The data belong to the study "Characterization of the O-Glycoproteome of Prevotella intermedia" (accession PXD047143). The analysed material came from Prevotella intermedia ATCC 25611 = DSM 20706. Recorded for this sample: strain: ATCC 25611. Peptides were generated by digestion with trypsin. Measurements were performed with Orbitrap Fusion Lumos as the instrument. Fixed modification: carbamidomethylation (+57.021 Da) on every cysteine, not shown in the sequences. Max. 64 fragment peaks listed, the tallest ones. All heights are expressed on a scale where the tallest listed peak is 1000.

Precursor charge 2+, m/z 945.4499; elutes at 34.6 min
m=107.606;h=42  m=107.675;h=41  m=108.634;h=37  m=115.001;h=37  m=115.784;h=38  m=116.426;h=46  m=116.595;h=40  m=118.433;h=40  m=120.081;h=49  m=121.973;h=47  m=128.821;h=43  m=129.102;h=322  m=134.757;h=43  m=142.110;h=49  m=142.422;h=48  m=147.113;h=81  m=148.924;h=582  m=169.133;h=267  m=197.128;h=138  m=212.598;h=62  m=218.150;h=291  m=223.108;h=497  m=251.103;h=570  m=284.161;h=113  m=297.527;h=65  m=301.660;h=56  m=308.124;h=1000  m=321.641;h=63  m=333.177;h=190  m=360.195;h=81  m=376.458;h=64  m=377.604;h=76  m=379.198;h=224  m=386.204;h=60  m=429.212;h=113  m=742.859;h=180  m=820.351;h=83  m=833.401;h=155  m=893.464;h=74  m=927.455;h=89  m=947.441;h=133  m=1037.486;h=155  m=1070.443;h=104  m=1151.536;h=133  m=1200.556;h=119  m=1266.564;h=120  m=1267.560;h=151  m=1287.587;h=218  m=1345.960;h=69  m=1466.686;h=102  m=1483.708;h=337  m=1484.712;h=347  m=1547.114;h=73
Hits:
1. SYGVPVSYGFGADEKN[Deamidated]AK	99%
Modifications: deamidation on N16
Formula: C85H124N20O29
Monoisotopic mass: 1888.8843 Da
Precursor mass error: +0.5 ppm
Intensity explained: 61%
Residues the ladder does not order: S1-Y2, P5-V6, G9-F10, G11-K15
Ions assigned: 120.081 (imm. F), 129.102 (y1-H2O+), 147.113 (y1+), 169.133 (int(VP-CO)), 197.128 (int(VP)), 218.150 (y2+), 223.108 (a2+), 251.103 (b2+), 284.161 (int(PVS)), 308.124 (b3+), 333.177 (y3+), 833.401 (y8+), 1037.486 (y10+), 1200.556 (y11+), 1287.587 (y12+), 1466.686 (y14-NH3+), 1483.708 (y14+), 1484.712 (y14+ 13C)